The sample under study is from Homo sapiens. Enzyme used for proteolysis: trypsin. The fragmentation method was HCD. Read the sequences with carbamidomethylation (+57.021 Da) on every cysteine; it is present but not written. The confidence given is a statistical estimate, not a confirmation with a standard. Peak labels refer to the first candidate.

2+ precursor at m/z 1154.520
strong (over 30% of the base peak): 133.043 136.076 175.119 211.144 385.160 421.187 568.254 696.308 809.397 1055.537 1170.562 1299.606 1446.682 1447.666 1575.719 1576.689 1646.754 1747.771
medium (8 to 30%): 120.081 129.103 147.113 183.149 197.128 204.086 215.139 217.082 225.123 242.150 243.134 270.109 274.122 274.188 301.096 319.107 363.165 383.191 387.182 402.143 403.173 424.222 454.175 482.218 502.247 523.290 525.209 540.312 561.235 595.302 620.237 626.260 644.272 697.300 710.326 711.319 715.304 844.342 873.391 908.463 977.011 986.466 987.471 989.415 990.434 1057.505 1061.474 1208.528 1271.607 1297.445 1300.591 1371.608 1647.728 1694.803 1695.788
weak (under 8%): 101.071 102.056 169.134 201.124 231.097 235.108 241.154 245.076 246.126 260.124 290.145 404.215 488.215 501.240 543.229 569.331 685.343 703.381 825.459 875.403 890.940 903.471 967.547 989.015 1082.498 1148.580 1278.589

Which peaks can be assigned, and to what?
175.119 (y1+ +R), 290.145 (y2+ +D), 421.187 (y3+ +M), 568.254 (y4+ +F), 696.308 (y5+ +Q), 809.397 (y6+ +L), 908.463 (y7+ +V), 1055.537 (y8+ +F), 1170.562 (y9+ +D), 1299.606 (y10+ +E), 1446.682 (y11+ +F), 1575.719 (y12+ +E), 1646.754 (y13+ +A), 243.134 (b2+ +EL), 561.235 (b5+ +CSA), 403.173 (y3-H2O+), 225.123 (b2-H2O+), 543.229 (b5-H2O+), 644.272 (b6-H2O+), 715.304 (b7-H2O+), 844.342 (b8-H2O+), 102.056 (a1+), 215.139 (a2+), 217.082 (int(ED-CO)), 242.150 (int(LQ)), 245.076 (int(ED)), 246.126 (int(LC-CO)), 260.124 (int(SAT)), 274.122 (int(LC)), 301.096 (int(CSA-H2O)), 319.107 (int(CSA)), 101.071 (immonium Q), 120.081 (immonium F), 133.043 (immonium C(cam))

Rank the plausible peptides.
ELCSATAEFEDFVLQFMDR (0.99)

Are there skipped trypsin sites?
There are none.